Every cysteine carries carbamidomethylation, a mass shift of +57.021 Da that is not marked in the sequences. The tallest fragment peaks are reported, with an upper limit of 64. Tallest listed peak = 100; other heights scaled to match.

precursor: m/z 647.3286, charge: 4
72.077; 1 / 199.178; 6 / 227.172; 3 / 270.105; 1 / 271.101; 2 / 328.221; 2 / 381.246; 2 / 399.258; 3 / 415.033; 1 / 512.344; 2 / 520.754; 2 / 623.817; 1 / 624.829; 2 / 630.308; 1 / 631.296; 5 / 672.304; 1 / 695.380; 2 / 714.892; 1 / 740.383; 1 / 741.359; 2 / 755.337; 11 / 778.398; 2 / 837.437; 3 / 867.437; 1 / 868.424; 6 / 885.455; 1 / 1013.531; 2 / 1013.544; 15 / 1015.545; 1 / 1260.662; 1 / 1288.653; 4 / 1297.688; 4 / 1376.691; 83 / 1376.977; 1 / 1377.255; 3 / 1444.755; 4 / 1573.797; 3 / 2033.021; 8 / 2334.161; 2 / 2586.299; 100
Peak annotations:
y9: 1013.531
y12: 1297.688
y13: 1444.755
y14: 1573.797
y18: 2033.021
y21+++: 778.398
b9: 885.455
b9-H2O: 867.437
b9-NH3: 868.424
precursor: 2586.299
Call: VGPDGKPSFQEFGNIPNRPSLSDK - highly likely
Calculated mass: 2585.2874 Da; Error: -0.8 ppm; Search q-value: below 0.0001; Protein's organism: Cuniculiplasma divulgatum

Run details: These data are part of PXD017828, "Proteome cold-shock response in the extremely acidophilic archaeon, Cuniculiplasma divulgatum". The origin of the sample is Cuniculiplasma divulgatum. The study asks how the acidophilic archaeon Cuniculiplasma divulgatum responds to a short cold shock. Triplicate exponential cultures grown at 37 °C were split; one half was placed at 0 °C for 3 h while the other half stayed at 37 °C, and intracellular proteomes were compared by label-free quantification. Experimental condition: strain: S5 (JCM 30642T); material: cells; medium: modified DSMZ medium 88. For digestion, trypsin was used.